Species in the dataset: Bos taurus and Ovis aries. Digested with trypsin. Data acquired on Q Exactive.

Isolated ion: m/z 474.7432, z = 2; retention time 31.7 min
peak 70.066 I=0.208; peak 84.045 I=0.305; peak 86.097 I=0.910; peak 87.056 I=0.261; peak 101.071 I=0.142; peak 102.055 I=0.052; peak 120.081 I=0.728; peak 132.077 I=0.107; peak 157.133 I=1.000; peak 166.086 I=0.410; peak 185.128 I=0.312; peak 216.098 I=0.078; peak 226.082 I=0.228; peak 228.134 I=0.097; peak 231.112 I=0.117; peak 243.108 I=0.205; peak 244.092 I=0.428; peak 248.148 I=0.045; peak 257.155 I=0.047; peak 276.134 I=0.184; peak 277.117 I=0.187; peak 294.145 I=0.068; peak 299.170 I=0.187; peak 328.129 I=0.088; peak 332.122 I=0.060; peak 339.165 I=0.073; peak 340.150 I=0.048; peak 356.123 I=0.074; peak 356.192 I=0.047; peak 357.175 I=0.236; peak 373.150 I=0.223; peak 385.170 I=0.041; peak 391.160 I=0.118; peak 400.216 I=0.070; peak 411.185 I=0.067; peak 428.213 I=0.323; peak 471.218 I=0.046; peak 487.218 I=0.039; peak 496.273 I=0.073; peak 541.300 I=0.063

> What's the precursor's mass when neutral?
The neutral mass is 947.472 Da, from (m/z − 1.00728) × 2.

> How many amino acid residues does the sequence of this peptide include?
Length: 8 residues.

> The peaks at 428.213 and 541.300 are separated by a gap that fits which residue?
The gap equals 113.087 and corresponds to leucine or isoleucine (L/I), which has a residue mass of 113.084.

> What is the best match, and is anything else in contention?
ALNEINQF
Estimated confidence: 0.99

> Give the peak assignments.
84.045,imm E-H2O
86.097,imm L/I
87.056,imm N
101.071,imm Q
102.055,imm E
120.081,imm F
157.133,a(2)
166.086,y(1)
185.128,b(2)
216.098,NE-CO internal
226.082,NE-H2O internal
228.134,LN internal
243.108,NQ internal
244.092,NE internal
276.134,y(2)-H2O
277.117,y(2)-NH3
294.145,y(2)
299.170,b(3)
339.165,LNE-H2O internal
356.192,INQ internal
357.175,LNE internal
391.160,y(3)-NH3
400.216,a(4)
411.185,b(4)-NH3
428.213,b(4)
471.218,NEIN internal
541.300,b(5)

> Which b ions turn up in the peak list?
b2, b3, b4 and b5.